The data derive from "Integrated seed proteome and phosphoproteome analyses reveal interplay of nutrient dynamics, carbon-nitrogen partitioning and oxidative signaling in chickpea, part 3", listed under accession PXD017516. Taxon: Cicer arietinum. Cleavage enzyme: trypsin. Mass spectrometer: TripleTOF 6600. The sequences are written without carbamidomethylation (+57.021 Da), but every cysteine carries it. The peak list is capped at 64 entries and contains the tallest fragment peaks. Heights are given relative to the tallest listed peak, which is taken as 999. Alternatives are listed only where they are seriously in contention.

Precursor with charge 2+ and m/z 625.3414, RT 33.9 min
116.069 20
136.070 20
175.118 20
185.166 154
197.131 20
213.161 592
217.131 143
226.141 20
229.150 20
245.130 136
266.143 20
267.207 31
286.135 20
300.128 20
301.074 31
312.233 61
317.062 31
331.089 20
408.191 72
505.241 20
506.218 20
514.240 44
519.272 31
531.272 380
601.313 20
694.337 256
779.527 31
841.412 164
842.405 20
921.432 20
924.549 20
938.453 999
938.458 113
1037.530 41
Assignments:
ion	m/z
y1	175.118
y5	531.272
y5++	266.143
y6	694.337
y7	841.412
y8	938.453
y9	1037.530
y9++	519.272
b2	213.161
b3	312.233
y5-NH3	514.240
y8-NH3	921.432
a2	185.166
internal-VP	197.131
internal-PF	245.130
internal-PFY	408.191
Call: VLVPFYPMAGR [confident]
Modified residues: none
Chemical formula: C60H92N14O13S
Precursor error: -0.5 ppm
Matched intensity: 83%
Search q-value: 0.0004
Protein match: Shikimate O-hydroxycinnamoyltransferase-like (LOC101501844, A0A1S2YMI6)
Protein positions: 63-73
Measured neutral mass: 1248.668 Da
Order taken from the database: V1-L2, P7-G10